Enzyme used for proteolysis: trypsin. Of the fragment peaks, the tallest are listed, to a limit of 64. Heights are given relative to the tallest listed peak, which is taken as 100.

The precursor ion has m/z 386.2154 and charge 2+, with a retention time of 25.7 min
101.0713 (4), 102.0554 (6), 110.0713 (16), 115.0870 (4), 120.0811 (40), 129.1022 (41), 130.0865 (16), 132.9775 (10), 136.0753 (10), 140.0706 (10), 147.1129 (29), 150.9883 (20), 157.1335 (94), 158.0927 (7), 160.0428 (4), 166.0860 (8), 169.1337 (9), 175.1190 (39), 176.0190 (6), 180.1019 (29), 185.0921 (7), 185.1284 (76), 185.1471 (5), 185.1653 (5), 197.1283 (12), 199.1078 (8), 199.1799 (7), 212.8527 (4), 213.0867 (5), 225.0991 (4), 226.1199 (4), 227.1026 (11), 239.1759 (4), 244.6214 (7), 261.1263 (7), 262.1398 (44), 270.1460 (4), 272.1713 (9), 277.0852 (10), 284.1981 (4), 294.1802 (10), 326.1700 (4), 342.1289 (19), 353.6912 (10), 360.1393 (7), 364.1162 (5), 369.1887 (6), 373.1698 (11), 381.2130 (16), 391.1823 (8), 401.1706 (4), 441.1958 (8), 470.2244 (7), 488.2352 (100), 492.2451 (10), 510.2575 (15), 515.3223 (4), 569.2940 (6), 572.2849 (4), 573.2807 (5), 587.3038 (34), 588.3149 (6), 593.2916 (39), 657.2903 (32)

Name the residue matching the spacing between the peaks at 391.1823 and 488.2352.
The gap amounts to 97.0529; the matching residue is proline (P) at residue mass 97.0528.

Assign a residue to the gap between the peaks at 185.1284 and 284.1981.
The residue matching the gap of 99.0697 is valine (V), residue mass 99.0684.

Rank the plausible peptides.
ALVPEDK - 0.95

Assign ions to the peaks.
102.0554 → immonium E
129.1022 → y_1-H2O
130.0865 → y_1-NH3
147.1129 → y_1
157.1335 → a_2
169.1337 → int. VP-CO
185.1284 → b_2
197.1283 → int. VP
199.1078 → int. PE-CO
227.1026 → int. PE
244.6214 → y_4++
262.1398 → y_2
284.1981 → b_3
326.1700 → int. VPE
342.1289 → int. PED
373.1698 → y_3-H2O
391.1823 → y_3
441.1958 → int. VPED
470.2244 → y_4-H2O
488.2352 → y_4
569.2940 → y_5-H2O
587.3038 → y_5

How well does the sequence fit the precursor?
Referenced to the computed m/z of 386.2160, the error is -1.5 ppm.

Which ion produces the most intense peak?
The peak at m/z 488.2352 is the ion y_4, which here means the last 4 residues (PEDK), charge 1+.

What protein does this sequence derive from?
Solute carrier family 39 member 10 (Slc39a10, D4A517, Rattus norvegicus), residues 405 to 411.

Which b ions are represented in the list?
b2 and b3.